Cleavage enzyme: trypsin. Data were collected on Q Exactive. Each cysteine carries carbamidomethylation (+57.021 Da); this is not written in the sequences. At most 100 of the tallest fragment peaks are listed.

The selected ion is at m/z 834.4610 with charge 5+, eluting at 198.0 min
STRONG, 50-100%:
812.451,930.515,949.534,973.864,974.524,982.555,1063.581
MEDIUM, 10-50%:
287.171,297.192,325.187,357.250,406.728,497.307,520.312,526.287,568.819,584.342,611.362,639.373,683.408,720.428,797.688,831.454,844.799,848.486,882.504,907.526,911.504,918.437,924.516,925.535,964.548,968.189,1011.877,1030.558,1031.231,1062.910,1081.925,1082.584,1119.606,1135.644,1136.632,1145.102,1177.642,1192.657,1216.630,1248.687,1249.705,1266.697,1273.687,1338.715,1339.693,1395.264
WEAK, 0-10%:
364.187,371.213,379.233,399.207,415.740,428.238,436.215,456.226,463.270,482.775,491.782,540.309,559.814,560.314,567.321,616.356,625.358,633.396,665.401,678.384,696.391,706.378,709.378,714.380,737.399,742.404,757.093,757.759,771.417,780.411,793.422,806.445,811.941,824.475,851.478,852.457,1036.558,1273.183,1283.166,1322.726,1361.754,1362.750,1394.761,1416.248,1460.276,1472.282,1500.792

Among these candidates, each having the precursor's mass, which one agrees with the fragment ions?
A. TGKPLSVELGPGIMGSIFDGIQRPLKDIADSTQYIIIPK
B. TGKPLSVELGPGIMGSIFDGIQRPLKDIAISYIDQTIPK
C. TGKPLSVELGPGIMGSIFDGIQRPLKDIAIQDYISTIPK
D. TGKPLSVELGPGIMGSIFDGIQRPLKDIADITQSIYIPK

D. b and y ions matched in the spectrum: 29 for A, 29 for B, 29 for C and 34 for D.

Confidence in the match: 99%
Annotated peaks: 357.250 y3; 520.312 y4; 633.396 y5; 720.428 y6; 848.486 y7; 949.534 y8; 1177.642 y10; 1248.687 y11; 1361.754 y12; 757.093 y20(3+); 1192.657 y21(2+); 1322.726 y23(2+); 1394.761 y25(2+); 1460.276 y26(2+); 973.864 y26(3+); 1030.558 y28(3+); 1062.910 y29(3+); 1081.925 y30(3+); 1119.606 y31(3+); 287.171 b3; 497.307 b5; 584.342 b6; 683.408 b7; 812.451 b8; 406.728 b8(2+); 925.535 b9; 463.270 b9(2+); 982.555 b10; 491.782 b10(2+); 540.309 b11(2+); 1136.632 b12; 568.819 b12(2+); 1249.705 b13; 625.358 b13(2+); 831.454 y7-NH3; 415.740 y7-H2O(2+); 665.401 b7-H2O; 907.526 b9-H2O; 964.548 b10-H2O; 482.775 b10-H2O(2+); 559.814 b12-H2O(2+); 616.356 b13-H2O(2+); 1362.750 b14-H2O; 1273.687 b25-H2O(2+); 1395.264 b27-H2O(2+); 325.187 internal LGPG; 364.187 internal SIY; 399.207 internal PGIM; 456.226 internal PGIMG; 526.287 internal PLSVE; 639.373 internal PLSVEL; 560.314 b12-H2O(2+) iso1